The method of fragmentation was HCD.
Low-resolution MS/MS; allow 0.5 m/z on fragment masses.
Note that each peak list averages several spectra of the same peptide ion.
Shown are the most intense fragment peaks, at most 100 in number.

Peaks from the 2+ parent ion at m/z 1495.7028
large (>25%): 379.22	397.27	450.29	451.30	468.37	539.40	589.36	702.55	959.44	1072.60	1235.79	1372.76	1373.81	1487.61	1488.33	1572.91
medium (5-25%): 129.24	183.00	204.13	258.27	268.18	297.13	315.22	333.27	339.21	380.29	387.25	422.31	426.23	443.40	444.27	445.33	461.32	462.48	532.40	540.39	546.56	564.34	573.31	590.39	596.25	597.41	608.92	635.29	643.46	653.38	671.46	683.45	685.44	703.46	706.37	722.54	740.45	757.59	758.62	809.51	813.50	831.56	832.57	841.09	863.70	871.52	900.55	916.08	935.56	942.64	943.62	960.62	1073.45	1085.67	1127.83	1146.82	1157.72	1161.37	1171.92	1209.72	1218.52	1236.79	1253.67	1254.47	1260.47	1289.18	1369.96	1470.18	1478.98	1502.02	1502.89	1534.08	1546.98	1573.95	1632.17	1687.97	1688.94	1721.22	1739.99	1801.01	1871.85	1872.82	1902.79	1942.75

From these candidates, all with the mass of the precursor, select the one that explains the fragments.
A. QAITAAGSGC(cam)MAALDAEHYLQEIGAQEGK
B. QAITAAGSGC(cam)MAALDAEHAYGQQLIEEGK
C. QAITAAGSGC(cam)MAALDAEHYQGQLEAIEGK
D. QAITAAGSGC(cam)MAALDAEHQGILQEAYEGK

A: QAITAAGSGC(cam)MAALDAEHYLQEIGAQEGK.

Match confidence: firm, 99%
Matched peaks: 1487.61 -> parent-NH3++; 589.36 -> y6; 539.40 -> b6-NH3; 702.55 -> y7; 1572.91 -> y14; 468.37 -> b5-NH3; 397.27 -> b4-NH3; 1072.60 -> y10; 1372.76 -> y12; 959.44 -> y9; 1235.79 -> y11; 1373.81 -> y12 M+1; 461.32 -> y4; 204.13 -> y2; 596.25 -> b7-NH3; 444.27 -> y4-NH3; 590.39 -> y6 M+1; 532.40 -> y5; 315.22 -> y3-H2O; 129.24 -> y1-H2O; 831.56 -> y8; 1289.18 -> y25++; 1573.95 -> y14 M+1; 1687.97 -> y15; 1688.94 -> y15 M+1; 1236.79 -> y11 M+1; 1801.01 -> y16; 900.55 -> b10-NH3; 540.39 -> b6-NH3 M+1; 443.40 -> y4-H2O; 333.27 -> y3; 1073.45 -> y10 M+1; 813.50 -> y8-H2O; 960.62 -> y9 M+1; 1502.02 -> y13; 683.45 -> b8-NH3; 685.44 -> y7-NH3; 757.59 -> b9; 1253.67 -> y24++; 740.45 -> b9-NH3; 703.46 -> y7 M+1; 832.57 -> y8 M+1; 1871.85 -> y17; 445.33 -> y4-NH3 M+1; 183.00 -> b2-NH3